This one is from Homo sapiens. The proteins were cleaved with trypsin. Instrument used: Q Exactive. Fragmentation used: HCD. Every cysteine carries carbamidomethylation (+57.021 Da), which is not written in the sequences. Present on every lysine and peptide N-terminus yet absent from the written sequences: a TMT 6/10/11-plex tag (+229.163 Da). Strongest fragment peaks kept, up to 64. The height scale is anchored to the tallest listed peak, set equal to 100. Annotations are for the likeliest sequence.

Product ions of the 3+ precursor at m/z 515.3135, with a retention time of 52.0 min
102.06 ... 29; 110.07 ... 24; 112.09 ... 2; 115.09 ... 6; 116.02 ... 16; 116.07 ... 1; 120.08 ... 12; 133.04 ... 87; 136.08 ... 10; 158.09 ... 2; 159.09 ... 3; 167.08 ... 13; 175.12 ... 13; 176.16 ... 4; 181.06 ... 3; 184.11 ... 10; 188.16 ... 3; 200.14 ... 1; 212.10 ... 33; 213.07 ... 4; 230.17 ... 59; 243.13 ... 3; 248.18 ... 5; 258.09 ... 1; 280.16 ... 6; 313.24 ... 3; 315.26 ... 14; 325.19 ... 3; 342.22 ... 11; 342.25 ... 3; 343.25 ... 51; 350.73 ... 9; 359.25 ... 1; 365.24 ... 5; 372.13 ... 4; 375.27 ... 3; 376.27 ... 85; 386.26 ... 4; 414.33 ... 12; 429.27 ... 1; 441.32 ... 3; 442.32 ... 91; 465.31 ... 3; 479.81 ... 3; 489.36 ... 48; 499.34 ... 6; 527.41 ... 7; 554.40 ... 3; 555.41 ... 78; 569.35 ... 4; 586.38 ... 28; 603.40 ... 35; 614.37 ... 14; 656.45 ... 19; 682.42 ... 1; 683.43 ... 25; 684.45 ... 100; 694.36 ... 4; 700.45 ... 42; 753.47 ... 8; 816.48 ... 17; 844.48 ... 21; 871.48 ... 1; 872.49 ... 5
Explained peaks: 376.27 y1 +K, 489.36 y2 +L, 603.40 y3 +N, 700.45 y4 +P, 350.73 y4^2+, 343.25 b1 +L, 442.32 b2 +V, 555.41 b3 +L, 684.45 b4 +E, 844.48 b5 +C, 359.25 y1-NH3, 586.38 y3-NH3, 683.43 y4-NH3, 342.22 y4-NH3^2+, 315.26 a1, 414.33 a2, 527.41 a3, 656.45 a4, 816.48 a5, 184.11 PN-CO internal, 212.10 PN internal, 243.13 LE internal, 258.09 CP internal, 325.19 PNL internal, 372.13 CPN internal, 102.06 imm E, 133.04 imm C(cam), 230.17 whole tag
Proposed peptides:
#1 LVLECPNLK [very high]
Calculated mass: 1542.9209 Da; Error: -1.5 ppm; Backbone bonds with an ion: 8 of 8; From protein: Oligosaccharyltransferase complex subunit OSTC (OSTC, Q9NRP0); Position in protein: 10-18; Taxon: Homo sapiens; Neutral mass: 1542.919 Da; Termini: one end was not made by the enzyme; Stretches of unproven order: none